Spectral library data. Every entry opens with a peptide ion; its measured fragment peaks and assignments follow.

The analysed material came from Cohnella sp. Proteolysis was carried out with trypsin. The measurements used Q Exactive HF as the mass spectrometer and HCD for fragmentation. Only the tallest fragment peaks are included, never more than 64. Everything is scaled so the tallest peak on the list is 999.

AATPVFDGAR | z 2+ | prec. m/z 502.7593
110.072 90
115.087 114 a2
120.081 122 immonium F
129.102 379
130.087 137
136.076 148
141.102 205
143.082 296 b2
147.113 429
157.134 251
169.097 245
169.134 255
171.113 89
173.092 50
175.119 176 y1
178.054 60
181.097 67
185.129 341
191.085 96
197.128 221
199.108 148
199.181 390
200.139 98
209.106 121
210.025 63
219.080 105
226.119 126 b3-H2O
227.175 71
242.150 116
244.130 223 b3
262.140 266
280.165 73
283.140 80 y5^2
301.151 54
303.177 296 y3
319.162 999
357.177 276
380.188 90
381.201 517 y7^2
388.689 348
389.191 831
416.261 52
418.204 224 y4
422.720 261 y8-H2O^2
431.724 106 y8^2
432.245 210
468.246 196
485.274 135
493.761 59 precursor-H2O^2
544.324 102
551.232 122
565.273 618 y5
608.280 191
609.286 286
650.301 59
664.341 248 y6
672.379 116
679.322 142
680.321 233
681.316 96
761.394 591 y7
776.373 142
777.376 458
785.465 108
Reliability: 0.90

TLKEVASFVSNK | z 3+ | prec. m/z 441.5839
102.055 141 immonium E
104.053 720
110.072 104
120.081 935 immonium F
129.103 410 y1-H2O
130.086 90 y1-NH3
136.076 267
143.082 98
143.118 197
147.113 130 y1
155.082 230
171.113 339
173.093 338
175.119 418
183.077 168
185.166 82
187.144 125 a2
197.128 162 b2-H2O
201.087 548
207.113 94
210.026 105
216.924 68
226.120 80
227.103 68
242.151 296
249.160 206
251.123 127
254.114 70
272.125 999
274.188 504
275.654 77
277.119 75
277.156 110
285.192 70
298.138 93
300.120 80
300.158 114
313.188 179
314.118 198
315.167 260
325.189 87
326.170 164
341.172 99
343.161 847
348.188 253 y3
353.184 78
371.193 264
397.208 178
403.231 651
414.237 125
447.258 217 y4
472.285 85 b4
499.299 108
533.283 136
534.287 191
550.299 941
594.325 70 y5
604.324 148
605.323 211
612.400 112
681.343 482
711.452 113
725.390 86
752.384 94 y7
Reliability: 0.99

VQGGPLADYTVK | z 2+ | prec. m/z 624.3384
101.071 83 immonium Q
102.056 157
110.072 999
115.022 49
117.103 144
120.082 134
125.071 41
126.056 60
128.071 46
129.103 221 y1-H2O
130.087 89 y1-NH3
136.076 229 immonium Y
143.119 42
144.066 52
147.113 182 y1
158.093 49
159.093 60
160.043 73
166.098 70
171.114 47
173.129 53
175.120 207
178.054 198
186.125 56
187.145 56
195.089 132
200.140 54 a2
201.124 42
210.025 218
211.109 97 b2-NH3
212.042 46
215.140 59
228.135 233 b2
239.115 550
290.160 110
303.490 55
303.533 96
308.173 53
316.178 48
334.189 47
346.186 93
352.200 78
408.227 47
453.752 53 y8^2
510.290 79 y4
562.260 123
565.800 79 y11-H2O^2
566.293 42 y11-NH3^2
606.301 103
606.812 80
614.800 641
615.301 669
696.358 67 y6
709.327 167
710.343 79
856.422 42
895.409 313
906.498 80 y8
963.519 60 y9
1008.489 444
1020.540 344 y10
1109.537 238
1119.523 120
1131.569 51 y11-NH3
Reliability: 0.99

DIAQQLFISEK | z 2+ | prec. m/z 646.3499
101.072 71 immonium Q
102.055 21 immonium E
110.071 26
120.081 60 immonium F
129.103 64 y1-H2O
130.065 15
130.087 44 y1-NH3
136.076 45
141.103 22
147.113 103 y1
155.082 17
156.103 26
157.134 17 int IA-CO
175.120 34
183.077 65
183.114 26
185.129 21 int IA
199.181 14
200.103 165 int AQ
201.124 999 a2
216.745 17
229.119 435 b2
240.099 22
242.151 26 int QL
257.124 30 int QQ
258.147 29 y2-H2O
261.160 18 int LF
272.172 50
276.155 39 y2
300.156 103 b3
303.507 22
311.137 20
317.183 34
328.161 58 int AQQ
353.182 40
363.188 293 y3
389.217 29 int QLF
423.742 14 y7-H2O^2
428.214 27 b4
441.246 33 int IAQQ
476.273 151 y4
487.770 76 y8-H2O^2
500.253 31
514.775 21
515.270 25
523.780 18 y9-NH3^2
524.278 19 y9-NH3^2 isotope
556.271 30 b5
588.317 36
613.337 15
623.341 200 y5
669.356 25 b6
701.400 25
736.426 190 y6
816.426 14 b7
846.476 31 y7-H2O
847.459 108 y7-NH3
864.484 253 y7
958.491 19
975.518 102 y8-NH3
992.543 110 y8
1028.545 21
1046.554 31 y9-NH3
1063.581 292 y9
Reliability: 0.99

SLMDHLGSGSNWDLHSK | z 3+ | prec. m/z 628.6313
102.055 70
104.053 72 immonium M
110.072 262 immonium H
120.081 211
129.103 294 y1-H2O
130.066 68
130.087 92 y1-NH3
134.993 100
136.076 370
143.119 64 int LG-CO
147.113 156 y1
159.092 270 immonium W
171.114 96 int LG
173.129 999 a2
175.120 176
185.166 63
197.130 68
199.181 92
201.124 361 b2
207.113 59
210.026 94
213.088 68
213.160 61
217.331 73
234.147 166 y2
251.150 137 int HL
303.525 115
338.184 61 int LHS
366.179 70 int DHL
371.204 106 y3
384.136 123 int MDH
425.218 113
469.226 61
484.290 148 y4
497.221 59 int LMDH
538.302 156
551.331 81
551.778 59
556.256 74
599.317 264 y5
619.314 102
619.828 87
620.312 117
622.320 75
623.297 87
623.622 62
653.324 358
717.356 91
719.346 116 y13^2
752.394 170
776.858 79 y14^2
785.398 245 y6
803.383 61
823.423 89
833.385 83 y15-H2O^2
833.872 159 y15-NH3^2
842.380 304 y15^2
871.431 75
877.385 113
899.428 116 y7
900.510 60
986.434 68
1099.487 100 b11
1187.543 106 y11
Reliability: 0.99

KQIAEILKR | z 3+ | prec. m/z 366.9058
102.055 295 immonium E
110.072 198
112.087 97 immonium R-NH3
120.081 115
128.071 80
128.107 130
129.066 91
129.103 999
130.087 203
134.994 120
136.076 150
141.103 138
147.113 253
152.601 74
153.788 72
162.223 82
173.129 314
175.119 589 y1
178.053 82
185.129 182 int IA
197.129 184
201.124 136
208.654 105 y3^2
214.155 166 int QI-CO
217.711 221
220.927 253
240.135 131 b2-NH3
242.150 139 int QI
261.154 101
265.162 76
265.195 181 y4^2
272.167 110
291.656 232
292.158 558
303.215 450 y2
303.506 321
327.725 137
355.561 163
358.695 76
359.202 110
361.231 559 precursor-NH3^3
365.237 194 y6^2
384.924 86
413.216 85
416.298 876 y3
421.777 253 y7^2
446.274 141
476.803 194 y8-H2O^2
477.294 513 y8-NH3^2
485.806 134 y8^2
486.256 125
529.385 202 y4
553.296 220 b5-NH3
570.326 256 b5
658.427 285 y5
664.371 89
729.458 428 y6
Reliability: 0.99